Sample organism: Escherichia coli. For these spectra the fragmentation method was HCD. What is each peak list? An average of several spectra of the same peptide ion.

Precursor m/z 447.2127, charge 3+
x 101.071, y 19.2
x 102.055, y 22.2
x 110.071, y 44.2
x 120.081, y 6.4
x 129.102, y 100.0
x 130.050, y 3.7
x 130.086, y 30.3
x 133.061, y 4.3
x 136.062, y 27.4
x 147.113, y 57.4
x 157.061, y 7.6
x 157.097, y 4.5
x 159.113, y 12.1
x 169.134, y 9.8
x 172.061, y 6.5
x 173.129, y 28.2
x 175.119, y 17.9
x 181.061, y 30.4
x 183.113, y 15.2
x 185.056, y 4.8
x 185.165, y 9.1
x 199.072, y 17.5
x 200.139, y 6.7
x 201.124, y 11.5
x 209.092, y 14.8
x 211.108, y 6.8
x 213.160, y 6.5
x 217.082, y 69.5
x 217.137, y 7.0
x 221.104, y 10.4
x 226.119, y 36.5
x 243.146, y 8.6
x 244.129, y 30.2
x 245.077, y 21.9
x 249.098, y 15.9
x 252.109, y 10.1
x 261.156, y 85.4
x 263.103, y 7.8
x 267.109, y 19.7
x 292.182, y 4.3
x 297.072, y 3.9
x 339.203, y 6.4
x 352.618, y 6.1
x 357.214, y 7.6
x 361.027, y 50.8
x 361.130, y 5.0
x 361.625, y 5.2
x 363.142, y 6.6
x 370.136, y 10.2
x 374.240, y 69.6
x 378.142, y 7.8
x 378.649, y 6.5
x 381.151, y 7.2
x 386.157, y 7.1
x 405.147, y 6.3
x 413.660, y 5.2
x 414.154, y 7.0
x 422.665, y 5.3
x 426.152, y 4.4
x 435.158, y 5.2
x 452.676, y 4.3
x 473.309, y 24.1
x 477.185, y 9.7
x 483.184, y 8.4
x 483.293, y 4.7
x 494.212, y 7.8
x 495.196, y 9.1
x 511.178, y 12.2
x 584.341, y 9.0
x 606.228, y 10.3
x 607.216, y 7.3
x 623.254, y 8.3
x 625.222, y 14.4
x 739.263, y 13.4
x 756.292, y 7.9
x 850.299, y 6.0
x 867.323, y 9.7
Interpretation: DEEHNNQVLNK (prob. 0.99)
Modified residues: none
Theoretical neutral mass: 1338.6164 Da
Residues whose order the peaks leave open: D1-E2, E3-H4
Peak annotations: {"101.071": "immonium Q", "102.055": "immonium E", "110.071": "immonium H", "129.102": "y1-H2O", "130.086": "y1-NH3", "147.113": "y1", "185.165": "internal-VL-CO", "213.160": "internal-VL", "217.082": "a2", "243.146": "y2-H2O", "244.129": "y2-NH3", "245.077": "b2", "249.098": "internal-EH-H2O", "252.109": "internal-HN", "261.156": "y2", "267.109": "internal-EH", "357.214": "y3-NH3", "361.130": "b6-H2O++", "361.625": "b6-NH3++", "363.142": "internal-EHN-H2O", "370.136": "b6++", "374.240": "y3", "381.151": "internal-EHN", "473.309": "y4", "483.184": "a4", "494.212": "internal-HNNQ", "495.196": "internal-EHNN", "511.178": "b4", "584.341": "y5-NH3", "607.216": "b5-H2O", "625.222": "b5", "739.263": "b6", "850.299": "b7-NH3", "867.323": "b7"}